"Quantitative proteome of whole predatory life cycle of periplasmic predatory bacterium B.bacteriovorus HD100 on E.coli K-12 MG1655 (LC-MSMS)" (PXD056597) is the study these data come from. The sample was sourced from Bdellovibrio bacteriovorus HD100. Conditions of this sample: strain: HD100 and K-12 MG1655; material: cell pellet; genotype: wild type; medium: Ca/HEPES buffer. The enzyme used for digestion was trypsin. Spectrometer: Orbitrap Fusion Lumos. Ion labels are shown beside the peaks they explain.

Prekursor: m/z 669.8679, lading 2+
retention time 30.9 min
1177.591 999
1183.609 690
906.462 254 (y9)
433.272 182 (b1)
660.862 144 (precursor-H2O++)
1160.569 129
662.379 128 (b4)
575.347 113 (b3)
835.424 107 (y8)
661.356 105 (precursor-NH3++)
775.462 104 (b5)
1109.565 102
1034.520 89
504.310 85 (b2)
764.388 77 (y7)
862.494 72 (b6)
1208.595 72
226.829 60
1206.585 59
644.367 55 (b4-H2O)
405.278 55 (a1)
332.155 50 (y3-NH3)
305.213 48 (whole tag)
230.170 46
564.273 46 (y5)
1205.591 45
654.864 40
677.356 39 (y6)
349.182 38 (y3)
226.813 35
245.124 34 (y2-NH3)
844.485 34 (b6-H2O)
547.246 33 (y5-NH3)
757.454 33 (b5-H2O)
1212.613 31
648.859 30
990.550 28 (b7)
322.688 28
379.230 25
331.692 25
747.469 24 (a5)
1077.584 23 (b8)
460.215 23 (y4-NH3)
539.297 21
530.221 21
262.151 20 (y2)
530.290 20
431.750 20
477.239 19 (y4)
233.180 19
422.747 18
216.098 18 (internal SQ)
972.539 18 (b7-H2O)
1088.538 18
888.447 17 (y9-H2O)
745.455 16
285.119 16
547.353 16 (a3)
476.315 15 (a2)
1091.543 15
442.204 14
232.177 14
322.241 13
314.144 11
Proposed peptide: [+304.2071]-QAASLSQSSR
Estimated confidence: firm
PTMs: a TMTpro tag on the N-terminus
Matched intensity: 43%
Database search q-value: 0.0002
Species: Bdellovibrio bacteriovorus
Observed mass: 1337.721 Da